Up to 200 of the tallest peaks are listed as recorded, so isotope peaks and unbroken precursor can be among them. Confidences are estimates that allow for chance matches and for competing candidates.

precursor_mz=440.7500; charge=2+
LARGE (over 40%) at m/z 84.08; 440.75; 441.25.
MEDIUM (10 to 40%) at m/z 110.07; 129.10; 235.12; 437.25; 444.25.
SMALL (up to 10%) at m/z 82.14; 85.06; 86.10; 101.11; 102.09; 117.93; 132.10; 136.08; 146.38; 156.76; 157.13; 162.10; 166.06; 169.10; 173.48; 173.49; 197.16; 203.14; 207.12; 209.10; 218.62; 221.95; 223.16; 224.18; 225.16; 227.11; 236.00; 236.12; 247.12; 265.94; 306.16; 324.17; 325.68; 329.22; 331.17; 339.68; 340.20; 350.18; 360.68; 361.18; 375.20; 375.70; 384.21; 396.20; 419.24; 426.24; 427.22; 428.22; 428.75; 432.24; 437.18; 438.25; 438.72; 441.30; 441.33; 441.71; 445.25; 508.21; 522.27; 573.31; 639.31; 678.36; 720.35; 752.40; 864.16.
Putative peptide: KLSDPHAI
Certainty: 0.99
Also possible: nothing close
PTMs: none; Chemical formula: C39H65N11O12; Matched intensity: 76%; Bonds covered: 7 of 7; Protein: Zinc finger protein SNAI2 (SNAI2, O43623); Taxon: Homo sapiens; Neutral mass: 879.485 Da
Fragment annotation:
440.75	precursor++
84.08	imm K-NH3
441.25	precursor++ M+1
235.12	internal PH
437.25	y(4)
110.07	imm H
444.25	b(4)
86.10	imm L/I
207.12	internal PH-CO
438.25	y(4) M+1
340.20	y(3)
427.22	b(4)-NH3
375.20	b(7)++
432.24	precursor-NH3++
639.31	y(6)
445.25	b(4) M+1
419.24	y(4)-H2O
752.40	y(7)
306.16	internal PHA
209.10	internal HA
339.68	b(6)++
132.10	y(1)
224.18	b(2)-H2O
437.18	internal SDPH
678.36	b(6)
225.16	b(2)-NH3
236.12	internal PH M+1
331.17	b(6)-NH3++
426.24	b(4)-H2O
329.22	b(3)
203.14	y(2)
101.11	a(1)
428.22	b(4)-NH3 M+1
375.70	b(7)++ M+1

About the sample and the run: The sample was taken from Homo sapiens. The sample: run type: fraction series; strain: SK-N-MC expressing HLA-A*02:01; material: cells; health: Ewing sarcoma; treatment: interferon gamma; dose: 100 IU/mL; time: 24 h; extract: HLA class I peptides (bb7.2 immunoprecipitation); fraction: 2. The peptides were not produced by a protease digestion step. Instrument: Orbitrap Fusion; fragmentation: HCD.